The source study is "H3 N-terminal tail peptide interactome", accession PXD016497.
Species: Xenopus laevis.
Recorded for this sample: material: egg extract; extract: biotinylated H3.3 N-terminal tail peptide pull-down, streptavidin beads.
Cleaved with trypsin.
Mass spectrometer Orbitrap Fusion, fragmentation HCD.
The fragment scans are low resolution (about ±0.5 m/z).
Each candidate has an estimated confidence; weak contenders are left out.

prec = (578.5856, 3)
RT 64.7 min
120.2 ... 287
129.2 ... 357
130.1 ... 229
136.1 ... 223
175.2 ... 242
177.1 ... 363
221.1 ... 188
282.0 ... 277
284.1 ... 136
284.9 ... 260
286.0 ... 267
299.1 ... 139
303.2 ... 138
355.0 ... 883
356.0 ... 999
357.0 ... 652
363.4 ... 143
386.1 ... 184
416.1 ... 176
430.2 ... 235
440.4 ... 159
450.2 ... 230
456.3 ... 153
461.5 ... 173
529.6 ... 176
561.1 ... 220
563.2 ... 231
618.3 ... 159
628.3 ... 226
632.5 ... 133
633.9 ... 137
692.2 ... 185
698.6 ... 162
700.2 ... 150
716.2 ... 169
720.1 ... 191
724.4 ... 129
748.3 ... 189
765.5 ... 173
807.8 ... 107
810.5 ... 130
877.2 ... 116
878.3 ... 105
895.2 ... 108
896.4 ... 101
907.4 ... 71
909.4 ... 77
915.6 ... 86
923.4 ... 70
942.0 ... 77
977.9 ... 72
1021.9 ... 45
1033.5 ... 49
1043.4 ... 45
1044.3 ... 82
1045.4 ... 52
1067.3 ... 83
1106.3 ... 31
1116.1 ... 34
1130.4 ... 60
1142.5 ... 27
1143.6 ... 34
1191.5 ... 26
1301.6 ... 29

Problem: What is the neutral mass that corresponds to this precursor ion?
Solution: It comes to 1732.735 Da, via (m/z − 1.00728) × 3.

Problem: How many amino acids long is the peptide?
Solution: It has 14 residues.

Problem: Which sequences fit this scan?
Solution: GFFDHGSFM(+15.99)EIM(+15.99)QR
Confidence: almost certain, 99%

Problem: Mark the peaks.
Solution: 177.1 = a2; 120.2 = imm(F); 175.2 = y1; 563.2 = y4; 450.2 = y3; 748.3 = b7; 692.2 = y5 or y11^2; 461.5 = y11^3; 765.5 = y12^2; 716.2 = b12^2; 303.2 = y2; 633.9 = b11-H2O^2; 895.2 = b8; 1130.4 = y9

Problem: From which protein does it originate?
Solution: acetyl-CoA carboxylase (LOC108715603, A0A1L8HZX3), residues 2032 to 2045.

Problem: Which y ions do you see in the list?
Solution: y1, y2, y3, y4, y9, y11 and y12.